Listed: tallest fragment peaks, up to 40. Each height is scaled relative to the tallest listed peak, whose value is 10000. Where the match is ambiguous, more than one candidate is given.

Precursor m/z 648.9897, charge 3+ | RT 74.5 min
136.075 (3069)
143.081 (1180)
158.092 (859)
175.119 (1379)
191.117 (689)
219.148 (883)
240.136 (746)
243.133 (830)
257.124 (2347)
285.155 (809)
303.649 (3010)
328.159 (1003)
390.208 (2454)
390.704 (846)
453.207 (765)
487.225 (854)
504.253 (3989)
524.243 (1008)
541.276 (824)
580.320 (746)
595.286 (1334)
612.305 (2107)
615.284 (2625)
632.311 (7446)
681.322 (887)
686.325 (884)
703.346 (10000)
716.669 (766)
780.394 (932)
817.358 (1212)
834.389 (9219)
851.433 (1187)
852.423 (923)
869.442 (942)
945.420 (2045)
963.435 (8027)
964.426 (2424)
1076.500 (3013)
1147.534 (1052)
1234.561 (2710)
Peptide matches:
#1 AANAGGVAVSALEMAQNSQR: confident, 99%
Calculated mass: 1943.9483 Da | Matched intensity: 83% | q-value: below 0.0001 | Organism: Streptococcus mutans
Peak annotations: 143.08 [b2], 158.09 [y1-17], 175.12 [y1], 243.13 [int(LE)], 257.12 [b3], 285.16 [int(AGGV)], 328.16 [b4], 390.21 [y3], 487.23 [y4-17], 504.25 [y4], 524.24 [b7-17], 541.28 [b7], 595.29 [b8-17], 612.31 [b8], 615.28 [y5-17], 632.31 [y5], 686.33 [y6-17], 703.35 [y6], 780.39 [b10-18], 817.36 [y7-17], 834.39 [y7], 851.43 [b11-18], 852.42 [b11-17], 869.44 [b11], 945.42 [y8-18], 963.44 [y8], 1076.50 [y9], 1147.53 [y10], 1234.56 [y11]

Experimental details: Sample organism: Streptococcus mutans serotype C. The sample: material: cytoplasmic membrane; medium: Terleckyj defined medium; genotype: sfp deletion. Enzyme: trypsin. Instrument for these spectra: Q Exactive HF.